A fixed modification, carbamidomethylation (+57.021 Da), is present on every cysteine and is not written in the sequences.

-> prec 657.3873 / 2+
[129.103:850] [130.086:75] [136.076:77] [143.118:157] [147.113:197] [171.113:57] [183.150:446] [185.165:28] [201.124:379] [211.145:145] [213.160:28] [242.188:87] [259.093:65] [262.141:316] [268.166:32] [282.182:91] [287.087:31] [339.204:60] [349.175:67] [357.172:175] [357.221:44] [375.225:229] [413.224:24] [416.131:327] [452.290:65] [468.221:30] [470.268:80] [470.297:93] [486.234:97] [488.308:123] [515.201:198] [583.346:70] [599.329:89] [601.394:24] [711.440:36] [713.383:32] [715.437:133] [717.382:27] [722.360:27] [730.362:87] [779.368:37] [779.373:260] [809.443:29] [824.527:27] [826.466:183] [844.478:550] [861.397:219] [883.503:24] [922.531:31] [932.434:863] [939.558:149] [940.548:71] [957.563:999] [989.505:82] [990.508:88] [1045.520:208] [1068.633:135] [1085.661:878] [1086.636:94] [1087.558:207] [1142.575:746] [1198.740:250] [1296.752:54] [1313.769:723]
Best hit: DLKLENLLLDK
Probability: 0.99
Modified residues: none | Chemical formula: C59H104N14O19 | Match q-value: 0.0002 | Measured neutral mass: 1312.760 Da | Stretches of unproven order: none
Labelled peaks: 129.103 y1-H2O | 130.086 y1-NH3 | 147.113 y1 | 201.124 a2 | 242.188 internal-LK | 262.141 y2 | 339.204 b3-H2O | 375.225 y3 | 452.290 b4-H2O | 470.297 b4 | 488.308 y4 | 601.394 y5 | 713.383 b6 | 715.437 y6 | 809.443 b7-NH3 | 826.466 b7 | 844.478 y7 | 922.531 b8-NH3 | 939.558 b8 | 957.563 y8 | 1068.633 y9-NH3 | 1085.661 y9 | 1198.740 y10 | 1313.769 precursor

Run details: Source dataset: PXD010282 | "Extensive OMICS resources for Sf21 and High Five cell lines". Organisms in this study: Spodoptera frugiperda and Trichoplusia ni. enzyme=trypsin. Fragments with a clear isotope pattern were recalculated as singly charged ions.